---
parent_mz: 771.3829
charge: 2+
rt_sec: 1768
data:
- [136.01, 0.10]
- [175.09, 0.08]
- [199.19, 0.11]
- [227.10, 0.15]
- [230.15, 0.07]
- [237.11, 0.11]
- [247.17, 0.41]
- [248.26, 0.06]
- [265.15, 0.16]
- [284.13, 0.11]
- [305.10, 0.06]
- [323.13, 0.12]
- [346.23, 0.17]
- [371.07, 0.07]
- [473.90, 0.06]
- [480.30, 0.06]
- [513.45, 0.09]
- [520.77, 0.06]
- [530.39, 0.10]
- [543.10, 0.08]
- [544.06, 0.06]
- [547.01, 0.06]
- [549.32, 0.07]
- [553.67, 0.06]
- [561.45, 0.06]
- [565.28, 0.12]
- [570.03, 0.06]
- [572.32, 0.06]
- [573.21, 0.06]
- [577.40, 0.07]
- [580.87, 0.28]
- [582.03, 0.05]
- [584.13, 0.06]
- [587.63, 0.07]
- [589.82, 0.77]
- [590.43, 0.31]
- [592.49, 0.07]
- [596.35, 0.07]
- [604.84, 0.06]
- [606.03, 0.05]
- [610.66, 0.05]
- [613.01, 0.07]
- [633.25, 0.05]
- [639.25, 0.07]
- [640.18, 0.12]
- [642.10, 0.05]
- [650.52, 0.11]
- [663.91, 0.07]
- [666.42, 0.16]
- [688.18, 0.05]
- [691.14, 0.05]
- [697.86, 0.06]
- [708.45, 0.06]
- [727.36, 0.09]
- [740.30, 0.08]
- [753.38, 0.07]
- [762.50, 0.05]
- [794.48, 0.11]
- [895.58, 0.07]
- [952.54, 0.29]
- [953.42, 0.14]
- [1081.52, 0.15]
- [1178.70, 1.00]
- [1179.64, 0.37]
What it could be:
1. YTVPEGTQTGSVFR (99%)
Molecular formula: C68H104N18O23 | Monoisotopic mass: 1540.7522 Da | Error: -0.6 ppm | Cleavages seen: 9 of 13 | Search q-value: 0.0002 | Protein: Chaperone protein DnaJ (dnaJ, B8I304) | Residues: 302-315 | Species: Ruminiclostridium cellulolyticum | Order not fixed by the main ion series: Y1-T2, G10-F13
Assigned peaks: 175.09: y1, 565.28: y5, 666.42: y6, 794.48: y7, 895.58: y8, 952.54: y9, 1081.52: y10, 1178.70: y11, 589.82: y11 2+, 265.15: b2, 590.43: b5, 580.87: y11-H2O 2+, 247.17: b2-H2O, 346.23: b3-H2O, 572.32: b5-H2O, 237.11: a2, 762.50: parent-H2O 2+, 953.42: y9 isotope, 1179.64: y11 isotope

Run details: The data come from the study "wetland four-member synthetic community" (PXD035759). Recorded for this sample: organism: Ruminiclostridium cellulolyticum + Desulfovibrio vulgaris + Methanospirillum hungatei + Methanosaeta concilii; strain: H10 + Hildenborough + JF-1 + GP6; material: cells (quad-culture cell pellet); medium: modified VM medium with 10 g/L cellulose. Peptides were generated by digestion with trypsin. The peptide ions were fragmented by HCD; the mass spectrometer was LTQ Orbitrap Elite. Low-resolution MS/MS; allow 0.5 m/z on fragment masses.